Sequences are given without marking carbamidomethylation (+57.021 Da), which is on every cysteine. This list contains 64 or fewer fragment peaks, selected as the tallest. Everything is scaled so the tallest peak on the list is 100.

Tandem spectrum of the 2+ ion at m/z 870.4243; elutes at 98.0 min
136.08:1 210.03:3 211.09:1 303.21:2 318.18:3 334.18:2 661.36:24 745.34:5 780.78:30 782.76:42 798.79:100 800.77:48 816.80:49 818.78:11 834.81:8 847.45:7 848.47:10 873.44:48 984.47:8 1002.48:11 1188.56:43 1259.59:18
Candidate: FGLYAWEPDGSVDRK - very high
Modifications: none
Monoisotopic mass: 1738.8315 Da
Precursor error: +1.5 ppm
Share of listed intensity explained: 34%
Bond coverage: 7 of 14
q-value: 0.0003
Precursor neutral mass: 1738.834 Da
Peak labels: y2 at 303.21, y6 at 661.36, y8 at 873.44, y9 at 1002.48, y10 at 1188.56, y11 at 1259.59, b3 at 318.18, y9-H2O at 984.47, int. GLY at 334.18, Y immonium at 136.08

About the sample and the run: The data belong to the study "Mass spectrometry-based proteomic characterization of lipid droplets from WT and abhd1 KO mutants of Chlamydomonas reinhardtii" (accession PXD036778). The biological material was derived from Chlamydomonas reinhardtii. Sample details: material: isolated lipid droplets; treatment: nitrogen starvation; genotype: wild type. Enzyme: trypsin. Source instrument: Q Exactive HF.